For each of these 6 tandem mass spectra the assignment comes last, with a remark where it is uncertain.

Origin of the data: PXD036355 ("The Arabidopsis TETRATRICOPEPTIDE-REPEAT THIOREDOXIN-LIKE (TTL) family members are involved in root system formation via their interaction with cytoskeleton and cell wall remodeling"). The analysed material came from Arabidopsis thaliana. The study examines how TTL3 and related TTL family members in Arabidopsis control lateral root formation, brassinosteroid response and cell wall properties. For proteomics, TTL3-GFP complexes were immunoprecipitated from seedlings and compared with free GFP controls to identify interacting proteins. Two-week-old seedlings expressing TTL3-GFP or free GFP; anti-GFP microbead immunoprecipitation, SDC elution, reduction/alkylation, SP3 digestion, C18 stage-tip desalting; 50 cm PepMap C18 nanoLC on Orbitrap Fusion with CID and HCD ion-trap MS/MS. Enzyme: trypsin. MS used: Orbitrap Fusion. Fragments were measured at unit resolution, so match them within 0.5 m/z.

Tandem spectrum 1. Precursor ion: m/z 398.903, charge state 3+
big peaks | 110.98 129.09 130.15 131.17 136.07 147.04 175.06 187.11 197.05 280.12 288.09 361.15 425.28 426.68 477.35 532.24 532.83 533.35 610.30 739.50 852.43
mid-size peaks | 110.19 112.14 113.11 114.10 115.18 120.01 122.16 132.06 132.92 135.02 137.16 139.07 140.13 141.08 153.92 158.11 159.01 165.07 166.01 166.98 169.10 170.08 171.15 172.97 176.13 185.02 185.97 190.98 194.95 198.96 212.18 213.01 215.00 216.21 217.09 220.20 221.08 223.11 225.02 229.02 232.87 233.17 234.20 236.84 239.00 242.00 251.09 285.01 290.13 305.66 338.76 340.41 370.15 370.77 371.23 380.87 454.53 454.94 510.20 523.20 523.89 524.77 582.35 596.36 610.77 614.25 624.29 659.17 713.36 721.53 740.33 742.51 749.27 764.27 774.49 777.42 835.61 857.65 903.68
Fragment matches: y1 (175.06); y2 (288.09); y3 (425.28); y4 (610.30); y4++ (305.66); y5 (739.50); y5++ (370.15); y6 (852.43); y6++ (426.68); y7++ (477.35); b2 (242.00); b2-NH3 (225.02); y5 isotope (740.33)
Matches:
1. LQTLEK[Carbamidomethyl]HLR [0.70]

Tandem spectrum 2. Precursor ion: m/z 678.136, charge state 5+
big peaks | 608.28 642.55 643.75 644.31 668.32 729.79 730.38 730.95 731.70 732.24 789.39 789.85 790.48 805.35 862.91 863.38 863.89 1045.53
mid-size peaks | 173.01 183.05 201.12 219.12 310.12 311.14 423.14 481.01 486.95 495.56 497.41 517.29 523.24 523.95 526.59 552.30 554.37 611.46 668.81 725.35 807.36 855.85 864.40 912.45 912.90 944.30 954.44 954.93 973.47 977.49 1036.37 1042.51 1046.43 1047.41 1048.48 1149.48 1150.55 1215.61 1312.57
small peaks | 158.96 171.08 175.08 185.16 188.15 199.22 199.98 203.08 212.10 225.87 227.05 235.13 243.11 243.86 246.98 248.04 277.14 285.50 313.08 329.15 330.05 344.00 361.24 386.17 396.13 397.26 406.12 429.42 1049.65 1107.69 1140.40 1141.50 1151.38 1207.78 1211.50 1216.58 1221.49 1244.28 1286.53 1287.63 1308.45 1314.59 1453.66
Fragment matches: y2 (310.12); y3 (423.14); y4 (552.30); y13++ (732.24); b11++ (668.32); b12++ (725.35); b13++ (789.39); b14++ (862.91); b15++ (912.90); b16+++ (642.55); a2 (185.16); b16-NH3++ or b16-H2O++ (954.44)
Matches:
1. DPNEKRDHMVLLEFVTAAGITH[Carbamidomethyl]GMDELYK [0.55]
2. DPNEKRDHMVLLEFVTAAGITHGM[Carbamidomethyl]DELYK [0.10]
3. DPNEKRDHMVLLEFVTAAGITHGMD[Carbamidomethyl]ELYK [0.05]

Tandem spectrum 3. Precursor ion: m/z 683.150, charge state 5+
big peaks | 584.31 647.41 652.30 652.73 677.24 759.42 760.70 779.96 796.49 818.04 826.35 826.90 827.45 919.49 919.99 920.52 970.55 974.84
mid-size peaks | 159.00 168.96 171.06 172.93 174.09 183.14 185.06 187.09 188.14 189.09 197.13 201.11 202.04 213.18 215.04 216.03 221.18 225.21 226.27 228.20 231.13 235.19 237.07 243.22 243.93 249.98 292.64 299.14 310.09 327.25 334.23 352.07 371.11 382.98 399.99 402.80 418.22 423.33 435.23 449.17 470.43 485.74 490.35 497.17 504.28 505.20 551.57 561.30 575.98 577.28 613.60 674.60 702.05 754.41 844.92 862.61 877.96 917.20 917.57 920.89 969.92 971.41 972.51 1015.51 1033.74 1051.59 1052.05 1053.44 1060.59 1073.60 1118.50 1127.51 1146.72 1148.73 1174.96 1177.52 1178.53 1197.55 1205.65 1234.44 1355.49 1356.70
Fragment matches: y5 (584.31); y7 (796.49); y9 (1053.44); y16++ (919.99); y17++ (970.55); y17+++ (647.41); y18++ (1052.05); b8 (862.61); b9 (919.49); b11 (1146.72); y10-H2O (1148.73); b2-NH3 (225.21); b10-NH3 (1015.51)
Matches:
1. LKASTDFVGLNYYTSVFSN[Deamidated]HLEKPDPSKPR [0.80]

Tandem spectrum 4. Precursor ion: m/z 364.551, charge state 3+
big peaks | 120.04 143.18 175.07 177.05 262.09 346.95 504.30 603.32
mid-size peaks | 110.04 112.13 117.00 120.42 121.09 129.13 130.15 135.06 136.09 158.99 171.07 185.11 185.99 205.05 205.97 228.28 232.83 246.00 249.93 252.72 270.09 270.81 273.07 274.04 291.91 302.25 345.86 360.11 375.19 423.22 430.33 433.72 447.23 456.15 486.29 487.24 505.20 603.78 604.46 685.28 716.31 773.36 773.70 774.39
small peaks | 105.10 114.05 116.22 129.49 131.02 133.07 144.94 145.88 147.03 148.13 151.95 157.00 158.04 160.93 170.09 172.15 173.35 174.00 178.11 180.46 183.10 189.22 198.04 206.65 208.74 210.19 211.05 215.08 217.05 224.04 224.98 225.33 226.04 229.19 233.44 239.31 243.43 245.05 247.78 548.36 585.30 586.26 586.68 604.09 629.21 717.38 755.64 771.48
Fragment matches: y1 (175.07); y3 (360.11); y4 (447.23); y5 (504.30); y5++ (252.72); y6 (603.32); y6++ (302.25); y7 (716.31); y8 (773.36); b2 (171.07); b4 (375.19); a2 (143.18); Imm-F (120.04); y5 isotope (505.20)
Matches:
1. LGFGLVGSGKR isolated at M+1 [0.99]
Theoretical neutral mass: 1089.6295 Da
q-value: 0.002

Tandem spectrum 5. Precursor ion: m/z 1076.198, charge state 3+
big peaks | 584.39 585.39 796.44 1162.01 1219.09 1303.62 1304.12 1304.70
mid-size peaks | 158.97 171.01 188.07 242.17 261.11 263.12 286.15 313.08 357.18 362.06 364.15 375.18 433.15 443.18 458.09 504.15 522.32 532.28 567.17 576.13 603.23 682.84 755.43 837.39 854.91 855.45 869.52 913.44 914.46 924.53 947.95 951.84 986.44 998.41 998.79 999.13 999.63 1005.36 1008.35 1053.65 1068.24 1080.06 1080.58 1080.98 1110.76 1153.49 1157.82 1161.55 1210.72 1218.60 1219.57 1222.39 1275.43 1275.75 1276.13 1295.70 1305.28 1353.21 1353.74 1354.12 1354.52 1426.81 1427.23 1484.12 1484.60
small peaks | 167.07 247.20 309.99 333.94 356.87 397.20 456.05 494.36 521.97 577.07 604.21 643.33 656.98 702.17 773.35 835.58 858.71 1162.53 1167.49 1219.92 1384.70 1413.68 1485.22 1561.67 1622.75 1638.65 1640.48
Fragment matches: y5 (584.39); y7 (796.44); y8 (924.53); y9 (1053.65); y14++ (854.91); y16++ (947.95); y17++ (998.79); y18++ (1080.06); y19++ (1162.01); y20++ (1219.09); y21++ (1275.43); y22++ (1304.12); y23++ (1353.21); y24++ (1426.81); y25++ (1484.60); b2 (158.97); b4 (375.18); b5 (522.32); b3-H2O (242.17); b4-H2O (357.18); b5-H2O (504.15); b6-H2O (603.23); b8-H2O (773.35); y5 isotope (585.39); b6-H2O isotope (604.21)
Matches:
1. ASTDFVGLNYYTSVFSNH[Carbamidomethyl]LEKPDPSKPR [0.55]
2. ASTDFVGLNYYTSVFSNHLE[Carbamidomethyl]KPDPSKPR [0.10]

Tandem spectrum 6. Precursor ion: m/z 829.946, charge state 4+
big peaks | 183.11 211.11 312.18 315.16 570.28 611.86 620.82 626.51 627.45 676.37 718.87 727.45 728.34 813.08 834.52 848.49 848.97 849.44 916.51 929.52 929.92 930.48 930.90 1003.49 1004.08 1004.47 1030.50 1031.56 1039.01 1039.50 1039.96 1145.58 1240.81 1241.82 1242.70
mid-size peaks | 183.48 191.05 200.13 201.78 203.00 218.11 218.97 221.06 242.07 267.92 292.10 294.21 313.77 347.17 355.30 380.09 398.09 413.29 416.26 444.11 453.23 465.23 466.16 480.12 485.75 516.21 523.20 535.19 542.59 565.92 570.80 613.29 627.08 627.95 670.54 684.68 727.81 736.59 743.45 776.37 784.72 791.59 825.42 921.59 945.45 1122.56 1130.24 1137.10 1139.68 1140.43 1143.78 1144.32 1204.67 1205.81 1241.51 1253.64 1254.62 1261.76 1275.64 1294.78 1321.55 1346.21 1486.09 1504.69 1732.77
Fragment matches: y2 (218.11); y3 (315.16); y4 (416.26); y6 (626.51); y6++ (313.77); y7 (727.45); y9 (929.52); y10 (1030.50); y11 (1143.78); y12 (1240.81); b2 (242.07); b3 (355.30); b12 (1140.43); b12++ (570.80); b13 (1253.64); b14++ (684.68); b16++ (784.72); b17++ (813.08); b18++ (848.49); b19++ (929.92); b20++ (1003.49); b21++ (1039.50); b23++ (1144.32); b27++ (1346.21); y2-H2O (200.13); y4-H2O (398.09); y13-NH3 (1294.78); b12-H2O (1122.56); b13 isotope (1254.62)
Matches:
1. KIIGFHGSAGGN[Deamidated]LNSLGAYFAPLTTTTPLTPAK [0.60]
2. KIIGFHGSAGGNLN[Deamidated]SLGAYFAPLTTTTPLTPAK [0.20]